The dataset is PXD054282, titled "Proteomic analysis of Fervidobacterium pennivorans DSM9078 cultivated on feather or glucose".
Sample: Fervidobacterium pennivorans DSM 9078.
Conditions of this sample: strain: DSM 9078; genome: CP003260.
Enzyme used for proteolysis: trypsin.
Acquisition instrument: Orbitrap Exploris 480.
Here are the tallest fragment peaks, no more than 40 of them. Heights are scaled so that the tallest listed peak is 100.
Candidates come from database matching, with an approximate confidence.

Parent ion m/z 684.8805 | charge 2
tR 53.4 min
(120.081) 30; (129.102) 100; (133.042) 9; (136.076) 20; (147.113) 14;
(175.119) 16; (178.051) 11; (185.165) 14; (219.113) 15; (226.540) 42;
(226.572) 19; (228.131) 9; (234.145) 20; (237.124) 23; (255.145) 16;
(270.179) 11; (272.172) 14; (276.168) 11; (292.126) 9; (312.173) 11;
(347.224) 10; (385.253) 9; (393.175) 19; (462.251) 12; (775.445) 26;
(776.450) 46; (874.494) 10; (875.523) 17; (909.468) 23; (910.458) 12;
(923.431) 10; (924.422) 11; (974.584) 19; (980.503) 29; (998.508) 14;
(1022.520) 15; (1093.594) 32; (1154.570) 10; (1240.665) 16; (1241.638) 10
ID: KFLAGYQVDLSK
Match probability: 99%
Mods: none | Molecular formula: C64H101N15O18 | Theoretical neutral mass: 1367.7449 Da | Precursor mass error: +1.1 ppm | Matched intensity: 45% | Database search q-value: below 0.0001 | From protein: Uncharacterized protein (Ferpe_0597, H9UB34) | Location: 274-285 | Species: Fervidobacterium pennivorans | Order taken from the database: G5-V8
Peak identities: 120.08 -> imm. F, 129.10 -> y1-H2O, 136.08 -> imm. Y, 147.11 -> y1, 234.15 -> y2, 276.17 -> b2, 292.13 -> int. AGY, 347.22 -> y3, 462.25 -> y4, 909.47 -> y8, 980.50 -> y9, 1022.52 -> b9, 1093.59 -> y10, 1240.67 -> y11